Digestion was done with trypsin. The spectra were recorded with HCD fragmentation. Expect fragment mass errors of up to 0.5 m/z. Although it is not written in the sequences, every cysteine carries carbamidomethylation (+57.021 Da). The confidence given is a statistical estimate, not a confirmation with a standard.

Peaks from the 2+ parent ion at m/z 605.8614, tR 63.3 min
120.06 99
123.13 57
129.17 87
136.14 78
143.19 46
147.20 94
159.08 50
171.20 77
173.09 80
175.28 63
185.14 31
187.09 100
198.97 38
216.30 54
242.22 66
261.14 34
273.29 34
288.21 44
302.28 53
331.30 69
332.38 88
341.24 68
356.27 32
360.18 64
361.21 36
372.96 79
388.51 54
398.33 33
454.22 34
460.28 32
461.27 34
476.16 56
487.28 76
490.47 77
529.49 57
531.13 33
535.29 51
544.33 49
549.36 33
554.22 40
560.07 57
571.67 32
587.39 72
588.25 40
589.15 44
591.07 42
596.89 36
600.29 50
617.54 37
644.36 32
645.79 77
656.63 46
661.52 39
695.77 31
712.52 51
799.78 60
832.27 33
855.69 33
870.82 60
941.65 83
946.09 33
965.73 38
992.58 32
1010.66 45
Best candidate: AVVAASEVPVLR [0.99]
Modifications: none
Chemical formula: C54H95N15O16
Calculated mass: 1209.7081 Da
Backbone bonds with an ion: 7 of 11
Protein match: Indole-3-glycerol phosphate synthase (trpC, Q9RUG0)
Protein's organism: Deinococcus radiodurans
Observed mass: 1209.708 Da
Residues the ladder does not order: A1-V2, E7-V10
Peak identities: 143.19 a2 | 171.20 b2 | 175.28 y1 | 242.22 a3 | 288.21 y2 | 341.24 b4 | 596.89 precursor-H2O++ | 712.52 y6 | 799.78 y7 | 870.82 y8 | 941.65 y9